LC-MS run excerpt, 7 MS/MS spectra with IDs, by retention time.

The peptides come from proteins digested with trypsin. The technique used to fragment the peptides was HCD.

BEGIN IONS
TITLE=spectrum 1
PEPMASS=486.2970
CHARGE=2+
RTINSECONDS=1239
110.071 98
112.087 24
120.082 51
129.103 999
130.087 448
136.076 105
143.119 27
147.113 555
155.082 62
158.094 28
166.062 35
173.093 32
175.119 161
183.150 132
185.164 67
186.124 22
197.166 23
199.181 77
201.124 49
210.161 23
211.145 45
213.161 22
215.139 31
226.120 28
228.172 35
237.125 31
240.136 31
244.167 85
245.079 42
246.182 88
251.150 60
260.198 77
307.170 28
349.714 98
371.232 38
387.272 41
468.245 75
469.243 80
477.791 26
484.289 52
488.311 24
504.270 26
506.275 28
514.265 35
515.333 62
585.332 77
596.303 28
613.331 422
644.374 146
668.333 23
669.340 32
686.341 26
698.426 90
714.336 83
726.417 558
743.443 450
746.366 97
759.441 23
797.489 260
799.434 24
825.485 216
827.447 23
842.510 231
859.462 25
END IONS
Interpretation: IVRDELVK, confident, 98%
Theoretical neutral mass: 970.5811 Da | Bond coverage: 5 of 7
Fragment ions:
  147.113 y1
  246.182 y2
  488.311 y4
  759.441 y6
  213.161 b2
  484.289 b4
  613.331 b5
  307.170 b5 2+
  726.417 b6
  825.485 b7
  129.103 y1-H2O
  130.087 y1-NH3
  228.172 y2-H2O
  585.332 y5-H2O
  596.303 b5-NH3
  185.164 a2
  698.426 a6
  797.489 a7
  477.791 parent-NH3 2+
  514.265 int. RDEL
  112.087 immonium R-NH3

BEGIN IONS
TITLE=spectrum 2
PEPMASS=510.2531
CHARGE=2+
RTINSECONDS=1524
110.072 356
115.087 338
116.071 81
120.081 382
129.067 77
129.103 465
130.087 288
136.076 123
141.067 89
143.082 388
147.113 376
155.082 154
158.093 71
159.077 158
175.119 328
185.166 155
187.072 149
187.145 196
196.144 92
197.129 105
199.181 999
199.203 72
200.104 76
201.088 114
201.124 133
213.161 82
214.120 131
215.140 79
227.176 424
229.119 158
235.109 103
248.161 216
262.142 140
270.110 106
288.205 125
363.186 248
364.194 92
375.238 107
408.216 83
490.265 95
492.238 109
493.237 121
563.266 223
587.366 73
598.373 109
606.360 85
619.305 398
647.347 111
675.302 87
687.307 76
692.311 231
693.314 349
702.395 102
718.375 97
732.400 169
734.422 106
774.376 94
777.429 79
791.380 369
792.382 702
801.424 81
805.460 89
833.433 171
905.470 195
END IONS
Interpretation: GETLEDSIR, confident, 99%
Theoretical neutral mass: 1018.4931 Da | Bond coverage: 7 of 8
Fragment ions:
  175.119 y1
  288.205 y2
  375.238 y3
  490.265 y4
  619.305 y5
  732.400 y6
  833.433 y7
  187.072 b2
  158.093 y1-NH3
  408.216 y7-H2O 2+
  270.110 b3-H2O
  159.077 a2

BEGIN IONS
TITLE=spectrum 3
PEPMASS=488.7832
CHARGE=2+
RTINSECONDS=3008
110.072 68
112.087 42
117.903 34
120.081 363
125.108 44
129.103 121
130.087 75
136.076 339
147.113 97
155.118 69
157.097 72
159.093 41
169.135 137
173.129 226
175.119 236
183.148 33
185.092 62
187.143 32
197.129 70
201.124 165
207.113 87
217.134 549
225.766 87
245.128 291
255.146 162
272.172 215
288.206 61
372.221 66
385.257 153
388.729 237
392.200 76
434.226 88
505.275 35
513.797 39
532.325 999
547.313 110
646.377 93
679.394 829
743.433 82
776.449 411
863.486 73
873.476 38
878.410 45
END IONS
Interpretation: LSPFFIPR, confident, 99%
Theoretical neutral mass: 975.5542 Da | Bond coverage: 7 of 7
Fragment ions:
  175.119 y1
  272.172 y2
  385.257 y3
  532.325 y4
  679.394 y5
  776.449 y6
  388.729 y6 2+
  863.486 y7
  201.124 b2
  255.146 y2-NH3
  173.129 a2
  157.097 int. SP-CO
  185.092 int. SP
  217.134 int. PF-CO
  245.128 int. PF
  392.200 int. PFF
  112.087 immonium R-NH3
  120.081 immonium F

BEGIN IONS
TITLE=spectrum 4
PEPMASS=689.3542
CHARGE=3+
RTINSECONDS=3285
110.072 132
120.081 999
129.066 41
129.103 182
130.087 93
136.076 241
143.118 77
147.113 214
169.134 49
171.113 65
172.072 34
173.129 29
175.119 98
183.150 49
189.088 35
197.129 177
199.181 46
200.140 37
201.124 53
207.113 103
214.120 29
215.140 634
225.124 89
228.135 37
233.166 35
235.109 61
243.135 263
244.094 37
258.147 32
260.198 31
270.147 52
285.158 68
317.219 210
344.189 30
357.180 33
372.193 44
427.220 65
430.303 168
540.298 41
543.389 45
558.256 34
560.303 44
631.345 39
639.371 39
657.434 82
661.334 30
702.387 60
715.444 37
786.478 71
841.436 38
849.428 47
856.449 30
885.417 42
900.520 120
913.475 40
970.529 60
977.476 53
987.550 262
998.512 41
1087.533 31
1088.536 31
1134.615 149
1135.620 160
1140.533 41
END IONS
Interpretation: TSVPVTEIVYGAM[Oxidation]AAADVQK, fairly confident, 90%
Theoretical neutral mass: 2065.0402 Da | Bond coverage: 9 of 19
Fragment ions:
  147.113 y1
  560.303 y5
  631.345 y6
  702.387 y7
  849.428 y8
  977.476 y10
  1140.533 y11
  841.436 y16 2+
  189.088 b2
  129.103 y1-H2O
  130.087 y1-NH3
  258.147 y2-NH3
  913.475 y10-CH4SO
  270.147 b3-H2O
  136.076 immonium Y

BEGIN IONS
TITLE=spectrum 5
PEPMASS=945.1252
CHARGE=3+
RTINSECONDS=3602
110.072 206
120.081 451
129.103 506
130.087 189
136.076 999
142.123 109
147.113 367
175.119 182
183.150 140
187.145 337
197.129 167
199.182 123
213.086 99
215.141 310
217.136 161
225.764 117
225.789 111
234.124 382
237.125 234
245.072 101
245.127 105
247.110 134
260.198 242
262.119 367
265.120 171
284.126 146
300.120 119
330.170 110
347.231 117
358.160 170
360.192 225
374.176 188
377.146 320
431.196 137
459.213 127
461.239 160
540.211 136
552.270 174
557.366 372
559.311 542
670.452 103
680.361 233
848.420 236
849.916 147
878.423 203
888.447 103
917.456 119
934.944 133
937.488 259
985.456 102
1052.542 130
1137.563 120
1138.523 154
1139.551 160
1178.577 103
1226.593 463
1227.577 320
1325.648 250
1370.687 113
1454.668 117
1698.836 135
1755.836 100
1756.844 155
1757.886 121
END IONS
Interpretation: LTYTLDEIEGPFEVSSDGTVKFEEK, fairly confident, 90%
Theoretical neutral mass: 2832.3593 Da | Bond coverage: 11 of 24
Fragment ions:
  147.113 y1
  552.270 y4
  680.361 y5
  937.488 y8
  1052.542 y9
  1139.551 y10
  1226.593 y11
  1325.648 y12
  1698.836 y15
  849.916 y15 2+
  1755.836 y16
  878.423 y16 2+
  215.141 b2
  129.103 y1-H2O
  130.087 y1-NH3
  197.129 b2-H2O
  360.192 b3-H2O
  461.239 b4-H2O
  187.145 a2
  217.136 int. PF-CO
  237.125 int. TY-CO
  245.127 int. PF
  247.110 int. TY-H2O
  265.120 int. TY
  284.126 int. EGP
  358.160 int. LDE
  431.196 int. EGPF
  120.081 immonium F
  136.076 immonium Y
  1756.844 y16 M+1

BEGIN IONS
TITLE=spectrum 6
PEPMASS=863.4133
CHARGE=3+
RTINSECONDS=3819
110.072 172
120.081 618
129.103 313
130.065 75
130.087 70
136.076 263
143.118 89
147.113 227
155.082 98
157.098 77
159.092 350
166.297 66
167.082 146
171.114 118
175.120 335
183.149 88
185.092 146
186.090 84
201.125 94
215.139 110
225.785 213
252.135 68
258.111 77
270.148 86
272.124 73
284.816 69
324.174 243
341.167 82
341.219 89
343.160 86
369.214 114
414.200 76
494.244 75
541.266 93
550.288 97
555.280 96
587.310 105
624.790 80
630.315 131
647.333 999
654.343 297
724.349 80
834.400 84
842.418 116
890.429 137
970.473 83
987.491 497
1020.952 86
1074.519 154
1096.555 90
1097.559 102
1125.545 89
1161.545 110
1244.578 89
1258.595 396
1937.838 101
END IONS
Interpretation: IGDPTAVGQEQFSPSSPGWPPFMR, fairly confident, 90%
Theoretical neutral mass: 2587.2166 Da | Bond coverage: 11 of 23
Fragment ions:
  175.120 y1
  550.288 y4
  647.333 y5
  324.174 y5 2+
  890.429 y7
  987.491 y8
  494.244 y8 2+
  1074.519 y9
  1161.545 y10
  1258.595 y11
  171.114 b2
  555.280 b6
  654.343 b7
  630.315 y5-NH3
  970.473 y8-NH3
  143.118 a2
  129.103 int. VG-CO
  155.082 int. PG
  157.098 int. VG
  167.082 int. SP-H2O
  185.092 int. SP
  258.111 int. QE
  272.124 int. SPS
  369.214 int. PTAV
  414.200 int. VGQE
  120.081 immonium F
  159.092 immonium W

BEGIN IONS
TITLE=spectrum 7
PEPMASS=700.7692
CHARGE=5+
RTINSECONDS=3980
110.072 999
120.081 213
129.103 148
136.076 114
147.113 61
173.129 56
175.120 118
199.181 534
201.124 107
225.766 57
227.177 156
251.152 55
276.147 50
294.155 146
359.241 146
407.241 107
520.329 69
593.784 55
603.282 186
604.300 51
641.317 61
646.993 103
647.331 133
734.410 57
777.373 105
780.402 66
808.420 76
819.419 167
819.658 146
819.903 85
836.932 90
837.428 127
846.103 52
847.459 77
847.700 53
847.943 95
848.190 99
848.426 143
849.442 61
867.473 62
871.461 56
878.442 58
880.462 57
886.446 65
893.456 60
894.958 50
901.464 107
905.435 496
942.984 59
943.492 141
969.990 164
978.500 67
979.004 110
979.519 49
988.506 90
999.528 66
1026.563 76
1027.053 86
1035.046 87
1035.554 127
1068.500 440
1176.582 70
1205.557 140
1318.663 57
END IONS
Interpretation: ILGVHIM[Oxidation]SPNAGELIHEAVLALHYGASSEDIAR, confident, 99%
Theoretical neutral mass: 3498.7929 Da | Bond coverage: 16 of 32
Fragment ions:
  175.120 y1
  359.241 y3
  777.373 y7
  848.426 y8
  905.435 y9
  1068.500 y10
  1205.557 y11
  603.282 y11 2+
  1318.663 y12
  836.932 y16 2+
  901.464 y17 2+
  969.990 y18 2+
  646.993 y18 3+
  846.103 y24 3+
  878.442 y25 3+
  227.177 b2
  520.329 b5
  867.473 b8
  999.528 b19 2+
  199.181 a2
  251.152 int. HI
  294.155 int. GVH
  407.241 int. LGVH
  110.072 immonium H
  136.076 immonium Y
  647.331 y18 3+ M+1
  837.428 y16 2+ M+1